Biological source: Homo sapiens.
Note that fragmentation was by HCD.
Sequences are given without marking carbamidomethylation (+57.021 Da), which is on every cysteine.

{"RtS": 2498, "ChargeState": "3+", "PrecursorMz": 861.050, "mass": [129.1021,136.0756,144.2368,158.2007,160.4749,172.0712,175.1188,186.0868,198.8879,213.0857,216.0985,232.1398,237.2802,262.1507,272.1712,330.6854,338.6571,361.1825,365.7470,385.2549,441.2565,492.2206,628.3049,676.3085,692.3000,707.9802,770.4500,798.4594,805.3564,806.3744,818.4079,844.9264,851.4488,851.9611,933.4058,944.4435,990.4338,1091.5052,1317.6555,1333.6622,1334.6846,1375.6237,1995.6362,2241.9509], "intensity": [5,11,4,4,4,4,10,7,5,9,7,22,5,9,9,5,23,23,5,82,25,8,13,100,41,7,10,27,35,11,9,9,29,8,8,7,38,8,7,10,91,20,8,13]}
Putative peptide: (carb)-NLRPFICSTDENTGQEPSMEGR, probability 0.90
Molecular formula: C104H165N33O40S2
Explained intensity: 34%
Backbone bonds with an ion: 8 of 21
Source protein: Signal-transducing adaptor protein 1 (STAP1, Q9ULZ2)
Location: 263-284
Precursor neutral mass: 2580.128 Da
Residues whose order the peaks leave open: N1-T13, P17-S18
What each peak is: 175.1188 is y1, 232.1398 is y2, 338.6571 is y6++, 361.1825 is y3, 492.2206 is y4, 676.3085 is y6, 805.3564 is y7, 933.4058 is y8, 990.4338 is y9